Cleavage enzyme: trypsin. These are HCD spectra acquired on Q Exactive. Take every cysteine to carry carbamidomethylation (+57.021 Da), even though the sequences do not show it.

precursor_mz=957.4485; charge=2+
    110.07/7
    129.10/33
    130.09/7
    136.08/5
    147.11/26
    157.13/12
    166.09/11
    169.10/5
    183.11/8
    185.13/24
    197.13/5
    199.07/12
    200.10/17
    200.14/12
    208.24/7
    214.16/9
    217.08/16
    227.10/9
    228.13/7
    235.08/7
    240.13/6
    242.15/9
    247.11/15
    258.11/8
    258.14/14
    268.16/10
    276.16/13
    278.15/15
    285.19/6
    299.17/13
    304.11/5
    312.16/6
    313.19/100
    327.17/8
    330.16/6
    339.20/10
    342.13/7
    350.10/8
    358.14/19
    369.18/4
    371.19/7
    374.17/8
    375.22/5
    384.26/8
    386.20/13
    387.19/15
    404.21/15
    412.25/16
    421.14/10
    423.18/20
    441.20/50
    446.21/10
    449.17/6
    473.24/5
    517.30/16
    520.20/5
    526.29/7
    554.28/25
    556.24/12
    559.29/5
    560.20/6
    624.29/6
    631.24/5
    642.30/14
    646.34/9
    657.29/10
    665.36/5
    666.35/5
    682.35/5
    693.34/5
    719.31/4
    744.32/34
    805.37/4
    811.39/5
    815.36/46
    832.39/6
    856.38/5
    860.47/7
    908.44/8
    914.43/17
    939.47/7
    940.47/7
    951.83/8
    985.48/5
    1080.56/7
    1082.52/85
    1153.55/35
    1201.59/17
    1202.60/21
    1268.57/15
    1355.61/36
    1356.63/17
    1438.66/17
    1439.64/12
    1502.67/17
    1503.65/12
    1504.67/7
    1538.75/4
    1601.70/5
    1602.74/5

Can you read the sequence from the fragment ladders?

For precursor m/z 957.4485 and charge 2+: neutral mass 1912.882 Da.

y ions, from the C-terminus, starting at water plus a proton (19.018):
y1 147.11: +128.09 = K
y2 278.15: +131.04 = M
y4 556.24: +278.09 = a gap consistent with D + Y, or F + M, or M + M(+15.99)
y5 657.29: +101.05 = T
y6 744.32: +87.03 = S
y7 815.36: +71.04 = A
y8 914.43: +99.07 = V
y9 985.48: +71.05 = A
y10 1082.52: +97.04 = P
y11 1153.55: +71.03 = A
y12 1268.57: +115.02 = D
y13 1355.61: +87.04 = S
y15 1601.70: +246.09 = a gap consistent with M(+15.99) + V
Intact peptide (MH+) less the final y ion: 312.19 = perhaps R + R

b series, reading in from the N-terminus, initial value a proton (1.007):
b2 185.13: +184.12 = a gap consistent with A + L/I
b3 313.19: +128.06 = Q
b4 412.25: +99.06 = V
b5 559.29: +147.04 = M(+15.99)
b? 832.39: +273.10 = a gap consistent with C(+57.02) + L/I, or S + W

So far the sequence reads <184.12>QVM(ox)SDAPAVAST<278.09>MK, with masses in place of the unread parts.

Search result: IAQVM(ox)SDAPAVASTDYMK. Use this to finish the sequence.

184.12 = IA (calculated 184.121)
278.09 = DY (calculated 278.090)
The whole peptide comes to 1912.891 Da, against 1912.882 measured.

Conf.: 0.99
Assigned peaks: 313.19: b3 | 1082.52: y10 | 815.36: y7 | 1355.61: y13 | 1153.55: y11 | 744.32: y6 | 129.10: y1-H2O | 147.11: y1 | 185.13: b2 | 914.43: y8 | 1502.67: y14 | 200.10: AQ internal | 1438.66: y14-CH4SO | 217.08: TD internal | 412.25: b4 | 278.15: y2 | 247.11: VM(ox) internal | 1268.57: y12 | 258.14: VAS internal | 299.17: AQV internal | 199.07: TD-H2O internal | 200.14: QV-CO internal | 556.24: y4 | 157.13: a2 | 657.29: y5 | 421.14: M(ox)SDA internal | 339.20: APAV internal | 268.16: PAV internal | 446.21: AQVM(ox) internal | 242.15: AVA internal | 350.10: M(ox)SD internal | 384.26: a4 | 228.13: QV internal | 130.09: y1-NH3 | 235.08: M(ox)S internal | 240.13: APA internal | 285.19: a3 | 832.39: b8 | 304.11: STD internal | 136.08: Imm-Y | 559.29: b5 | 1601.70: y15 | 856.38: y16-H2O++ | 985.48: y9 | 169.10: AP internal